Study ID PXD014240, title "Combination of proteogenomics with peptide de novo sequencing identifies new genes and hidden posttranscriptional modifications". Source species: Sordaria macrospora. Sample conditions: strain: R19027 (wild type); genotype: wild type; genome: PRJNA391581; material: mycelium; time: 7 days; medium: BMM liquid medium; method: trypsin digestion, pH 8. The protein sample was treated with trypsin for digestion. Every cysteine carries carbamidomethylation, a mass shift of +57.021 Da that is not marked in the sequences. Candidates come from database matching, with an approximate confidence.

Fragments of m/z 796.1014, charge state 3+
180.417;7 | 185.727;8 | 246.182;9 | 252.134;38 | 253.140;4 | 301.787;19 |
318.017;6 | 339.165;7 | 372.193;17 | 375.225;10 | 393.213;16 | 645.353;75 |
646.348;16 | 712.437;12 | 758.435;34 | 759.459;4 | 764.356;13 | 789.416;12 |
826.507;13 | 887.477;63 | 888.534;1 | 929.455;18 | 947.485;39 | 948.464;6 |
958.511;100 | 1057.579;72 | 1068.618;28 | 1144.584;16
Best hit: QFLASELASPATLVAELAQAEVK (strong, 90%)
Modifications: none
Formula: C107H176N26O35
Monoisotopic mass: 2385.2791 Da
Bonds covered: 9 of 22
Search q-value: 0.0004
Protein match: Flavoprotein domain-containing protein (SMACR_07817, A0A8S8ZSH6)
Protein's organism: Sordaria macrospora
Neutral mass: 2385.282 Da
Residues whose order the peaks leave open: Q1-L7, A8-S9, P10-L13, A18-A20, V22-K23
Fragment assignments: 246.182 y2, 372.193 b3-NH3, 375.225 y3, 645.353 y6, 758.435 y7, 789.416 b7, 887.477 y8, 929.455 b9-H2O, 947.485 b9, 958.511 y9, 1057.579 y10